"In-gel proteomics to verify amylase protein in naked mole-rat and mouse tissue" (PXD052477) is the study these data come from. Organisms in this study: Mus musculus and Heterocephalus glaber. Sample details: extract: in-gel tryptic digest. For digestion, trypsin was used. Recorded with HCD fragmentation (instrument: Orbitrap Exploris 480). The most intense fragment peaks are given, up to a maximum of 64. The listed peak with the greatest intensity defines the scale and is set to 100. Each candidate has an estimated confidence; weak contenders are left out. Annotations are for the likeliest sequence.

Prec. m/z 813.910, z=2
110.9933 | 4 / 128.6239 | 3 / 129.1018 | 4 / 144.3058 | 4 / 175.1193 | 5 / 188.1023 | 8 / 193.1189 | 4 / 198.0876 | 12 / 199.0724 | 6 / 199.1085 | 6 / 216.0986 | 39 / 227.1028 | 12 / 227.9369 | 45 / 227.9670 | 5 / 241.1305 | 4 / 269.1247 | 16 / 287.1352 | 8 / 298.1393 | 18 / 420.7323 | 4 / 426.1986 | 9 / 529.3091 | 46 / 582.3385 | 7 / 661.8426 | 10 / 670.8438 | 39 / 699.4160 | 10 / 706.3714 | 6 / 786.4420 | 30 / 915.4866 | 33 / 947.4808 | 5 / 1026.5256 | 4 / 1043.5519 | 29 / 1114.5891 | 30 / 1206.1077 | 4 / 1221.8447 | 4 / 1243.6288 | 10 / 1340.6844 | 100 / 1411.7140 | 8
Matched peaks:
175.1193 y1
529.3091 y5
699.4160 y7
786.4420 y8
915.4866 y9
1043.5519 y10
1114.5891 y11
1243.6288 y12
1340.6844 y13
670.8438 y13++
1411.7140 y14
706.3714 y14++
216.0986 b2
287.1352 b3
1026.5256 y10-NH3
661.8426 y13-H2O++
198.0876 b2-H2O
199.0724 b2-NH3
269.1247 b3-H2O
188.1023 a2
199.1085 int(PE-CO)
227.1028 int(PE)
298.1393 int(APE)
426.1986 int(PEAQ)
Best candidate: NTAPEAQESGLPSGLR
Chance of being right: 99%
Not ruled out: n/a
Mods: none | Calculated monoisotopic mass: 1625.8009 Da | Explained intensity: 84% | Bond coverage: 10 of 15 | Observed mass: 1625.805 Da